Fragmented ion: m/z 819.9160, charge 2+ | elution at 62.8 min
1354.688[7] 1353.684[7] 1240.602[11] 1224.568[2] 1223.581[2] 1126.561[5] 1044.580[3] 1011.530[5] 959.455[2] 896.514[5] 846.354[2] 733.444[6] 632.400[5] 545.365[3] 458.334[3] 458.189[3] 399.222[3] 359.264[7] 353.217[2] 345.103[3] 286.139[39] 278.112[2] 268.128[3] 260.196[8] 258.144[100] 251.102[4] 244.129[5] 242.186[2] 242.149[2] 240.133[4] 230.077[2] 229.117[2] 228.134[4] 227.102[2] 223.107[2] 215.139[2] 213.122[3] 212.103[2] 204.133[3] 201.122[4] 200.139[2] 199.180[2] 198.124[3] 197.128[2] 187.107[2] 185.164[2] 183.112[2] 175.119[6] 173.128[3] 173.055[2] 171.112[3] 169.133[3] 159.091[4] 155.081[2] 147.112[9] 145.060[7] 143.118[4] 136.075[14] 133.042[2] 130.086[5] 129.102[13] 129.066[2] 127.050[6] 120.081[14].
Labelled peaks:
129.102: y1-H2O
130.086: y1-NH3
136.075: imm. Y
145.060: a1
147.112: y1
173.055: b1
187.107: SV internal
200.139: LN-CO internal
228.134: LN internal
230.077: ND internal
242.186: y2-H2O
258.144: a2
260.196: y2
268.128: b2-H2O
286.139: b2
345.103: NDD internal
359.264: y3
399.222: b3
458.189: LNDD internal
458.334: y4
545.365: y5
632.400: y6
733.444: y7
896.514: y8
1011.530: y9
1126.561: y10
1223.581: y11-NH3
1240.602: y11
1353.684: y12
1354.688: y12 13C
Ranking:
1. [Carbamidomethyl]-DLLNDDYTSSVVLK, probability 60%
2. D[Carbamidomethyl]LLNDDYTSSVVLK, probability 25%
These differ only in where the modification sits.
Measured neutral mass: 1637.817 Da

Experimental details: In terms of species, the sample is from Phaeodactylum tricornutum. Experimental condition: material: cells. Proteins were proteolysed with trypsin. Spectrometer: Q Exactive Plus.